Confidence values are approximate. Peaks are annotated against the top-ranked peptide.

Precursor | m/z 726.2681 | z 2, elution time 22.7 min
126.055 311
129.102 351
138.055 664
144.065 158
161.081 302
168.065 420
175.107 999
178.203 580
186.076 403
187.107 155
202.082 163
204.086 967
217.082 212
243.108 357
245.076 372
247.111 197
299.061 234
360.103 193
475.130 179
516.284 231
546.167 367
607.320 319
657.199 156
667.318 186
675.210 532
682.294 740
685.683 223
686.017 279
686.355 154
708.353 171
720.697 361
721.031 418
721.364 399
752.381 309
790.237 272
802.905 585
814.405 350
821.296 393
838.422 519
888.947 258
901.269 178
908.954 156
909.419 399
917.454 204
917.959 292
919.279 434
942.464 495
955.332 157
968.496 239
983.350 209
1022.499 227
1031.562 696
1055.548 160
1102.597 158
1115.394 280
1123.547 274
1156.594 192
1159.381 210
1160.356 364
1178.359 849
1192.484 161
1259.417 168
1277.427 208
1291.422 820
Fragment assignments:
  175.11 y2 +VG
  245.08 b2 +DE
  360.10 b3 +D
  475.13 b4 +D
  546.17 b5 +A
  675.21 b6 +E
  790.24 b7 +D
  919.28 b8 +E
  1178.36 b11 +GSD
  1277.43 b12 +V
  657.20 b6-H2O
  901.27 b8-H2O
  1160.36 b11-H2O
  1259.42 b12-H2O
  217.08 a2
Assignment: DEDDAEDEGSDVVG, 99%
Mods: none | Chemical formula: C55H82N14O32 | Theoretical neutral mass: 1450.5220 Da | Precursor error: -0.2 ppm | Explained intensity: 25% | Bonds covered: 9 of 13 | From protein: Uncharacterized protein (PHYPA_027219, A0A2K1I9U6) | Residues: 126-139 | Species: Physcomitrium patens | Order taken from the database: D1-E2, G9-D11, V13-G14

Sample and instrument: organism=Physcomitrium patens. Endogenous peptide extraction as described previously; LC-MS/MS on a Q Exactive HF. Recorded for this sample: material: gametophore; extract: endogenous peptides. No enzymatic digestion preceded the measurement of these peptides. MS instrument: Q Exactive HF | fragmentation: HCD.